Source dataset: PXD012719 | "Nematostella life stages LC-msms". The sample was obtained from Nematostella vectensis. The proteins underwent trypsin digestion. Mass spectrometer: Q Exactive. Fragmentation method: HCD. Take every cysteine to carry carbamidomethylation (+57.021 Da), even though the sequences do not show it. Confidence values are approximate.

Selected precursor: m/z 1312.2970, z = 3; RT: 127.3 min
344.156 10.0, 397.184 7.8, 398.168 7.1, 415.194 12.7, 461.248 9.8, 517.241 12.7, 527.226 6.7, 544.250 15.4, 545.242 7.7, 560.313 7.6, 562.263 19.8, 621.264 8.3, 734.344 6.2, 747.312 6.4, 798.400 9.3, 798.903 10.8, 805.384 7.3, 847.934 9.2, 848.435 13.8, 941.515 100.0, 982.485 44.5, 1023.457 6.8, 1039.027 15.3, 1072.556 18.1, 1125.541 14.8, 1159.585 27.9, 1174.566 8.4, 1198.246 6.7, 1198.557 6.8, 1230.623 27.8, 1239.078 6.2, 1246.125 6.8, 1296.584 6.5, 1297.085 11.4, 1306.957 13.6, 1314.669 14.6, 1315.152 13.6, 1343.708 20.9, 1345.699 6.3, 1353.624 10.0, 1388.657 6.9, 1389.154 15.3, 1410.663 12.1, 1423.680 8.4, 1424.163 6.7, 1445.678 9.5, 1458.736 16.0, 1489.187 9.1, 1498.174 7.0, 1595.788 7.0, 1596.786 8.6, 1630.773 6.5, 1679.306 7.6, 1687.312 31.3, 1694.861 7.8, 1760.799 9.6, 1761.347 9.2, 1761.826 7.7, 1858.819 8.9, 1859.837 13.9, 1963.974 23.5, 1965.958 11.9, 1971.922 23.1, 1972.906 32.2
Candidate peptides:
1) TGGQAFPQCVFDHWQVLPGDVHDLASMPGQVVANTR, 90%
Modified residues: only the fixed ones; Elemental formula: C173H260N50O52S2; Monoisotopic mass: 3933.8679 Da; Precursor mass error: +0.3 ppm; Bonds covered: 15 of 35; Order not fixed by the main ion series: T1-Q4, P7-V16, P18-D20, P28-V31, A33-R36
Peak labels: {"b4": 344.156, "b5-H2O": 397.184, "b5-NH3": 398.168, "b5": 415.194, "y4": 461.248, "b6-H2O": 544.250, "y5": 560.313, "b6": 562.263, "int. PGDVHD": 621.264, "int. PQCVFD": 747.312, "y15(2+)": 798.400, "y15(2+)+i": 798.903, "y16(2+)": 847.934, "y16(2+)+i": 848.435, "y9": 941.515, "y19(2+)": 982.485, "y20(2+)": 1039.027, "y10": 1072.556, "y11": 1159.585, "y12": 1230.623, "b22(2+)": 1239.078, "b23(2+)": 1296.584, "b23(2+)+i": 1297.085, "y13": 1343.708, "b25(2+)": 1388.657, "b25(2+)+i": 1389.154, "y14": 1458.736, "b27-NH3(2+)": 1489.187, "y15": 1595.788, "y15+i": 1596.786, "y30(2+)": 1687.312, "y16": 1694.861, "b16": 1858.819, "b16+i": 1859.837, "y19": 1963.974, "b17": 1971.922}